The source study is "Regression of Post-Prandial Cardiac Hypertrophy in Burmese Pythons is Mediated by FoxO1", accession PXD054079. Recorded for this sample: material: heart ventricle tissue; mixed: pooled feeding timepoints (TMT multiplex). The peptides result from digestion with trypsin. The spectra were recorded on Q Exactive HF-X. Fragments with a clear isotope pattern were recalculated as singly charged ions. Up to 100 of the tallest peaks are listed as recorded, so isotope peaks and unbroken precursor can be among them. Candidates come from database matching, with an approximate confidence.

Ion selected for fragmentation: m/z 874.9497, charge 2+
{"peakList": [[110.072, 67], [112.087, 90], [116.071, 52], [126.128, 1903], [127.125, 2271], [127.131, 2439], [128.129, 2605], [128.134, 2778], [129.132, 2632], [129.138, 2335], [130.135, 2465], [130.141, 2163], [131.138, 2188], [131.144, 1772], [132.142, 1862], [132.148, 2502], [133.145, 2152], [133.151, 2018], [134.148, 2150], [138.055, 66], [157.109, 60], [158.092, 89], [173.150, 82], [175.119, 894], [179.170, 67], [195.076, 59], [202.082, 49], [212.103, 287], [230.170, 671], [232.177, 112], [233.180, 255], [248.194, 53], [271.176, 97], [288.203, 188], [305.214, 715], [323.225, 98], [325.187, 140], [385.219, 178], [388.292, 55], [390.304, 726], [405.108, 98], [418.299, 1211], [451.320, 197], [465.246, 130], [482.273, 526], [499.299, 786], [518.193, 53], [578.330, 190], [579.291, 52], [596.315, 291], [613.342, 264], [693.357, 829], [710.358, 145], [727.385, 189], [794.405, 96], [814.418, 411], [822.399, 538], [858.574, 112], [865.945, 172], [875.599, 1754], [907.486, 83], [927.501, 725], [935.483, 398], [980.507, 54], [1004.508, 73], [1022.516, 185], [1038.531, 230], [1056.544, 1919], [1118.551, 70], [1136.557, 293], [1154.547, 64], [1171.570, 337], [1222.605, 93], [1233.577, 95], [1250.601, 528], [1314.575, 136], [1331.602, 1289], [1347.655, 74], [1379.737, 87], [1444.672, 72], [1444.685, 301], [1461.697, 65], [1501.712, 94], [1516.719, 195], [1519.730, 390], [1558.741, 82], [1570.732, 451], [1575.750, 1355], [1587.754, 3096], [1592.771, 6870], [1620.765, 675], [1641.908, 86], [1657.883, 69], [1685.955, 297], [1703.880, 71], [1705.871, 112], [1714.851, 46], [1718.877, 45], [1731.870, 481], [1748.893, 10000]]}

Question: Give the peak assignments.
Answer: 175.119 [y1]; 288.203 [y2]; 499.299 [y4]; 613.342 [y5]; 727.385 [y6]; 814.418 [y7]; 927.501 [y8]; 1056.544 [y9]; 1171.570 [y10]; 1331.602 [y11]; 418.299 [b1]; 578.330 [b2]; 693.357 [b3]; 822.399 [b4]; 935.483 [b5]; 1022.516 [b6]; 1136.557 [b7]; 1250.601 [b8]; 1347.655 [b9]; 1461.697 [b10]; 157.109 [y1-H2O]; 158.092 [y1-NH3]; 271.176 [y2-NH3]; 385.219 [y3-NH3]; 482.273 [y4-NH3]; 596.315 [y5-NH3]; 710.358 [y6-NH3]; 1038.531 [y9-H2O]; 1154.547 [y10-NH3]; 1314.575 [y11-NH3]; 1004.508 [b6-H2O]; 1118.551 [b7-H2O]; 1233.577 [b8-NH3]; 1444.672 [b10-NH3]; 390.304 [a1]; 794.405 [a4]; 907.486 [a5]; 1222.605 [a8]; 865.945 [parent-H2O²⁺]; 1748.893 [parent]; 325.187 [internal PNL]; 405.108 [internal C[Carbamidomethyl]DE]; 518.193 [internal C[Carbamidomethyl]DEL]; 112.087 [imm R-NH3]; 305.214 [whole tag]; 126.128 [reporter]; 127.125 [reporter]; 127.131 [reporter]; 128.129 [reporter]; 128.134 [reporter]; 129.132 [reporter]; 129.138 [reporter]; 130.135 [reporter]; 130.141 [reporter]; 131.138 [reporter]; 131.144 [reporter]; 132.142 [reporter]; 132.148 [reporter]; 133.145 [reporter]; 133.151 [reporter]; 134.148 [reporter]

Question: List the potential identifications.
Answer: [TMTpro]-IC[Carbamidomethyl]DELSNNPNLR (0.99)

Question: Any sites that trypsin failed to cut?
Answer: No missed sites.

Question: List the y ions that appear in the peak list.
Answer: y1, y2, y4, y5, y6, y7, y8, y9, y10 and y11.

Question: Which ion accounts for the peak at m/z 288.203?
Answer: You are looking at y2 at m/z 288.203, which corresponds to the last 2 residues (LR), charge 1+.